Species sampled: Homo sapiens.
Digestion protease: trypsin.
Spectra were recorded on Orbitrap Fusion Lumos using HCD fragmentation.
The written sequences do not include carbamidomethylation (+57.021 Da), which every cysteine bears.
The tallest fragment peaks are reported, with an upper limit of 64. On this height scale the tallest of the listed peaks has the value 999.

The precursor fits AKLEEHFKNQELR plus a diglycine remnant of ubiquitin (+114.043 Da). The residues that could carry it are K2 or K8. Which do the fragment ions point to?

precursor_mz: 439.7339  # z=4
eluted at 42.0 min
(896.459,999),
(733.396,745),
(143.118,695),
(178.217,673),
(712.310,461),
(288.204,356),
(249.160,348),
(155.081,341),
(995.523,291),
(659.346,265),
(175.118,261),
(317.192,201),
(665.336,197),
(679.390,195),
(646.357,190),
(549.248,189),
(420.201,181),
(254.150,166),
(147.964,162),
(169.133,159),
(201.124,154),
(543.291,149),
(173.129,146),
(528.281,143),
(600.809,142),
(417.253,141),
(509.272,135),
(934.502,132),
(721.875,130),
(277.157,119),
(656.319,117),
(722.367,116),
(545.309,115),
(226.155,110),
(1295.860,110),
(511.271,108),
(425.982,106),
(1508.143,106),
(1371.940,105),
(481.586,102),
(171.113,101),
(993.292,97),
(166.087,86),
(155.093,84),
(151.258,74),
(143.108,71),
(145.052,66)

The assignment to K2 agrees with y9^2 at 600.809, y10^2 at 665.336 and y7 at 934.502, while the assignment to K8 does not. Result: site K2, AK(gg)LEEHFKNQELR.

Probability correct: 99%
Assignments: y1 at 175.118; y2 at 288.204; y3 at 417.253; y4 at 545.309; y5 at 659.346; y7 at 934.502; y9^2 at 600.809; y10^2 at 665.336; y11^2 at 721.875; y11^3 at 481.586; y4-NH3 at 528.281; y10-H2O^2 at 656.319